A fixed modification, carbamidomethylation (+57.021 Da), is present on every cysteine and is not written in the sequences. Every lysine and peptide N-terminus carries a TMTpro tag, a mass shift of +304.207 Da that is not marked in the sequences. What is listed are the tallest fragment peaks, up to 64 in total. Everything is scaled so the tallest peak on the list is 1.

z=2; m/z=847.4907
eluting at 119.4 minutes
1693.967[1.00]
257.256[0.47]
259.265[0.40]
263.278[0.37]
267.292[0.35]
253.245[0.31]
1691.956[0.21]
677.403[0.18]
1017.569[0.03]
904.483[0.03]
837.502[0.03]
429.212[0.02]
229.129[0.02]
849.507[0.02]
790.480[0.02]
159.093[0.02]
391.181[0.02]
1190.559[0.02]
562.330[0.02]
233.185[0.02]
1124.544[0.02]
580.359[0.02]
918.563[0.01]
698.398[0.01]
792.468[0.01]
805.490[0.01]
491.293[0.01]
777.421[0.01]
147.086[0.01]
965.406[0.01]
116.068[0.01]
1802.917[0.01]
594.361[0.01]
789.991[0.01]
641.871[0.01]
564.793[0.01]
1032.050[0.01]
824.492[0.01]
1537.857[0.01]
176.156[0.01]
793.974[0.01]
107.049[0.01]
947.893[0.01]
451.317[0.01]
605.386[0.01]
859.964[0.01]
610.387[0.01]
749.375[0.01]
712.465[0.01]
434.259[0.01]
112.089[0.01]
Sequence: WADVQLPEK
Confidence in the match: 90%
Modified residues: only the fixed ones; Elemental formula: C66[13C]14H126N14[15N]4O21; Error: -1.6 ppm; Cleavages seen: 7 of 8; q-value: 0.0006; Stretches of unproven order: D3-V4
Matched peaks:
159.09 → imm(W)
451.32 → y1
491.29 → b1
562.33 → b2
580.36 → y2
677.40 → y3
904.48 → b5
918.56 → y5
1017.57 → b6
1693.97 → precursor

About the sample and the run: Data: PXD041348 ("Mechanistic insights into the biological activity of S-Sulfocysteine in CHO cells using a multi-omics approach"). Organism: Cricetulus griseus. Sample details: run type: fraction series; strain: CHO-K1 GS; material: cells; extract: tryptic peptides, high pH reversed-phase fraction; fraction: fraction 3. Protease used: trypsin. Spectra from timsTOF Pro.